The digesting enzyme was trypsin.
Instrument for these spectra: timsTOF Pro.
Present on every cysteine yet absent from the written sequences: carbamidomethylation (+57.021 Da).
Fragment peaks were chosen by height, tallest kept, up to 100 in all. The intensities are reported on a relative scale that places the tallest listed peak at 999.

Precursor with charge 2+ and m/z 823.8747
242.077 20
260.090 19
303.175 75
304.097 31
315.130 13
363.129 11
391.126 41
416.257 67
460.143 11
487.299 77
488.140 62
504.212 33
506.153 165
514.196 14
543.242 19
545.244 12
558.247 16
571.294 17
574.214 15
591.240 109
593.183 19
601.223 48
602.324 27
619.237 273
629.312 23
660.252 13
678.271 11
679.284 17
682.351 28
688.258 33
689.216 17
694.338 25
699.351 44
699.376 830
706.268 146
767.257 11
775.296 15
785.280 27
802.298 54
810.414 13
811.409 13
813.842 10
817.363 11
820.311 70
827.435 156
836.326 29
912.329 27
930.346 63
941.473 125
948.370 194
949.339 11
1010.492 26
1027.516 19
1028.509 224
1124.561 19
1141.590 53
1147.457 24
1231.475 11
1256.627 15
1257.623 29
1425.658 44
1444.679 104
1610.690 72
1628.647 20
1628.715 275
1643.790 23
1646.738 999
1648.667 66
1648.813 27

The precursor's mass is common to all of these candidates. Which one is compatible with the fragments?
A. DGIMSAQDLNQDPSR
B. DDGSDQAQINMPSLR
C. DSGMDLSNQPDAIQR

DSGMDLSNQPDAIQR (C). Matched b and y ions: 1 for A, 0 for B and 21 for C.

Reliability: very strong
Peak labels: 1646.738 -> prec; 699.376 -> y(6); 619.237 -> b(6); 1028.509 -> y(9); 948.370 -> b(9); 506.153 -> b(5); 827.435 -> y(7); 706.268 -> b(7); 941.473 -> y(8); 591.240 -> a(6); 1444.679 -> y(13); 487.299 -> y(4); 303.175 -> y(2); 820.311 -> b(8); 416.257 -> y(3); 488.140 -> b(5)-H2O; 802.298 -> b(8)-H2O; 1141.590 -> y(10); 601.223 -> b(6)-H2O; 391.126 -> b(4); 688.258 -> b(7)-H2O; 304.097 -> GMD internal; 682.351 -> y(6)-NH3; 602.324 -> y(5); 1010.492 -> y(9)-H2O; 694.338 -> y(12)^2; 242.077 -> b(3)-H2O; 1124.561 -> y(10)-NH3; 260.090 -> b(3); 571.294 -> y(10)^2; 1256.627 -> y(11); 810.414 -> y(7)-NH3; 363.129 -> a(4); 1231.475 -> b(12); 678.271 -> a(7)